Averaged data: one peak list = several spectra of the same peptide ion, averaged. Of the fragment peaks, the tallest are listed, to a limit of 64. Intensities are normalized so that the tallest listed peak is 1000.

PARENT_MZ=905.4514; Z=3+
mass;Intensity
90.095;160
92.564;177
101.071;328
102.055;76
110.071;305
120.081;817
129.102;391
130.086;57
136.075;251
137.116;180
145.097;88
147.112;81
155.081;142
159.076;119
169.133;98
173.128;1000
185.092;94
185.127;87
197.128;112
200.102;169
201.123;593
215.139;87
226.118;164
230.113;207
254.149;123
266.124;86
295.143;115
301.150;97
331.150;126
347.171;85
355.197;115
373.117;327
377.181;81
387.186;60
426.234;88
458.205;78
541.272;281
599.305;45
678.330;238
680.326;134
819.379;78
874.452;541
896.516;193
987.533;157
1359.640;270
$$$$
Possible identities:
1. TVATAQFFITGAFPGCDIPVHHQEK (prob. 90%)
Intensity explained: 82%
Backbone bonds with an ion: 7 of 24
Protein match: Glucose-1-phosphatase (agp, P19926)
Protein positions: 117-141
Residues the ladder does not order: T1-V2, A3-F13, P14-D17, P19-V20, H22-E24
Annotated peaks:
* 101.071 = imm. Q
* 102.055 = imm. E
* 110.071 = imm. H
* 120.081 = imm. F
* 129.102 = y(1)-18
* 130.086 = y(1)-17
* 147.112 = y(1)
* 155.081 = internal PG
* 159.076 = internal TG
* 169.133 = internal PV-28
* 173.128 = a(2)
* 197.128 = internal PV
* 200.102 = internal AQ
* 201.123 = b(2)
* 215.139 = internal IT
* 230.113 = internal TGA
* 254.149 = b(3)-18
* 266.124 = internal HQ
* 295.143 = internal FF
* 301.150 = internal TAQ
* 347.171 = internal AQF
* 355.197 = b(4)-18
* 373.117 = internal PGCD
* 377.181 = internal TGAF
* 387.186 = y(3)-17
* 426.234 = b(5)-18
* 541.272 = y(4)
* 599.305 = internal PVHHQ
* 678.330 = y(5)
* 680.326 = y(12)^2
* 874.452 = y(7)
* 987.533 = y(8)
* 1359.640 = y(12)

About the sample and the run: The biological source of the sample is Escherichia coli. Spectra were acquired by HCD fragmentation.